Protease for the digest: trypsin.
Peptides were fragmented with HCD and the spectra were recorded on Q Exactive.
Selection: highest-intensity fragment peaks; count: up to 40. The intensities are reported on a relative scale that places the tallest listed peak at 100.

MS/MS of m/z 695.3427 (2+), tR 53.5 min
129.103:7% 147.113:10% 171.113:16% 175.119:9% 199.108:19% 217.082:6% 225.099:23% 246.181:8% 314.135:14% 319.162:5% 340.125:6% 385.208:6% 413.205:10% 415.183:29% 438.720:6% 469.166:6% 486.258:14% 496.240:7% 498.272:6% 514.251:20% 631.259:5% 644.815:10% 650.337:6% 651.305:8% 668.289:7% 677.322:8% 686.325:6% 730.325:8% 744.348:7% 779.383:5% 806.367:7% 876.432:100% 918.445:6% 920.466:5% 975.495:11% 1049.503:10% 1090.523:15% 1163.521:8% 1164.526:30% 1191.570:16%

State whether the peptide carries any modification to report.
No, nothing to report.

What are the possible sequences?
- TPTDVPESSTEVK - very high, 99%

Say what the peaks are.
- 129.103: y1-H2O
- 147.113: y1
- 171.113: a2
- 199.108: b2
- 217.082: int TD
- 246.181: y2
- 314.135: int PTD
- 413.205: int PTDV
- 415.183: b4
- 438.720: y8++
- 486.258: a5
- 496.240: b5-H2O
- 514.251: b5
- 631.259: int PESSTE
- 644.815: y12++
- 650.337: y6
- 779.383: y7
- 876.432: y8
- 975.495: y9
- 1090.523: y10
- 1191.570: y11

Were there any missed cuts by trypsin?
Zero.